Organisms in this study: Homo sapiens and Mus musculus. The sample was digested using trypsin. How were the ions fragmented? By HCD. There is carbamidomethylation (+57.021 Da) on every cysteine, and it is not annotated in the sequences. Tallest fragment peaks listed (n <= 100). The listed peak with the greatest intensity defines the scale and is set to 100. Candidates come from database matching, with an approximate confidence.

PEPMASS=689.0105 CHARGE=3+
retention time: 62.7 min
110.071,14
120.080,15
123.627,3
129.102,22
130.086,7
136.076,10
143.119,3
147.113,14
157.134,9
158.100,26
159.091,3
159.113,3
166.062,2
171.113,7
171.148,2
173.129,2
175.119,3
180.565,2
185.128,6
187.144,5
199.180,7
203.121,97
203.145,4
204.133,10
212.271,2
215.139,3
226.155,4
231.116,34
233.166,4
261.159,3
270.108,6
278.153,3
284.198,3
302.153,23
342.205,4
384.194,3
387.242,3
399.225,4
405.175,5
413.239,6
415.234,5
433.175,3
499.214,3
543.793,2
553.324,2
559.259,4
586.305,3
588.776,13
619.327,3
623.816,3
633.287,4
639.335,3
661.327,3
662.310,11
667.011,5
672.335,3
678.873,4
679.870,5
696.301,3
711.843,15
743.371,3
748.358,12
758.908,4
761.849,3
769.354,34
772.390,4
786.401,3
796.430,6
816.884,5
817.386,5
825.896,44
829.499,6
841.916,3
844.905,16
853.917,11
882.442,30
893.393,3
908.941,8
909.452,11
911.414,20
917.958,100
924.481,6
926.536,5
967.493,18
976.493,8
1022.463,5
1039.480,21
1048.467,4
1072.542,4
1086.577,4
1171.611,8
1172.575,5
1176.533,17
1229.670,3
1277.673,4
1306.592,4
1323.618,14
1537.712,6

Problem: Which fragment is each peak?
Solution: 147.11 (y1+); 661.33 (y6+); 748.36 (y7+); 911.41 (y8+); 1039.48 (y9+); 1176.53 (y10+); 588.78 (y10++); 1323.62 (y11+); 662.31 (y11++); 711.84 (y12++); 1537.71 (y13+); 769.35 (y13++); 825.90 (y14++); 882.44 (y15++); 917.96 (y16++); 967.49 (y17++); 231.12 (b2+); 302.15 (b3+); 415.23 (b4+); 129.10 (y1-H2O+); 130.09 (y1-NH3+); 1022.46 (y9-NH3+); 1306.59 (y11-NH3+); 816.88 (y14-H2O++); 817.39 (y14-NH3++); 908.94 (y16-H2O++); 909.45 (y16-NH3++); 203.12 (a2+); 387.24 (a4+); 143.12 (int(VA-CO)); 157.13 (int(AL-CO)); 171.11 (int(VA)); 185.13 (int(AL)); 284.20 (int(VAL)); 342.21 (int(LID)); 413.24 (int(ALID)); 110.07 (immonium H); 120.08 (immonium F); 136.08 (immonium Y)

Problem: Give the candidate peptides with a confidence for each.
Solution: MVALIDVFHQYSGREGDK (secure)